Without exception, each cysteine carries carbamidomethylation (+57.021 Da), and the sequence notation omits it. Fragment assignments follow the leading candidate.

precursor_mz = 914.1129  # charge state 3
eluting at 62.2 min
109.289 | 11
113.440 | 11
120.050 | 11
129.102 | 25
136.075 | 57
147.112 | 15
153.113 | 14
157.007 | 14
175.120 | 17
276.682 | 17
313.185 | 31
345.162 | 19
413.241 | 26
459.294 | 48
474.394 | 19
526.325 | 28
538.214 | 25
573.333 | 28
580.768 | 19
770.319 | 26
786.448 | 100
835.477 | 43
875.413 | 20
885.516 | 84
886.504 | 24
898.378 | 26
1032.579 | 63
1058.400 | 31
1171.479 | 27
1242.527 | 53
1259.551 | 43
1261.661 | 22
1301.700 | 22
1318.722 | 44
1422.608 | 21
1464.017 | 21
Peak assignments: 129.102: y1-H2O, 136.075: immonium Y, 147.112: y1, 313.185: int PSK, 459.294: y4, 538.214: b9^2+, 573.333: y5, 770.319: b7-NH3, 786.448: y8, 885.516: y9, 898.378: b8-NH3, 1032.579: y10, 1058.400: b9-NH3, 1171.479: b10-NH3, 1242.527: b11-NH3, 1259.551: b11, 1301.700: y13-NH3, 1318.722: y13, 1422.608: b12
Candidate: QGSFHTEQCLAYGTQFVGGVNPSKK
Match confidence: probable, 90%
Mass error: +3.4 ppm
Organism: Toxoplasma gondii
Observed mass: 2739.317 Da

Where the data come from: Species of origin: Toxoplasma gondii ME49. Sample conditions: strain: ME49; extract: in-gel tryptic digest. The protein sample was treated with trypsin for digestion. MS/MS acquired on Orbitrap Eclipse.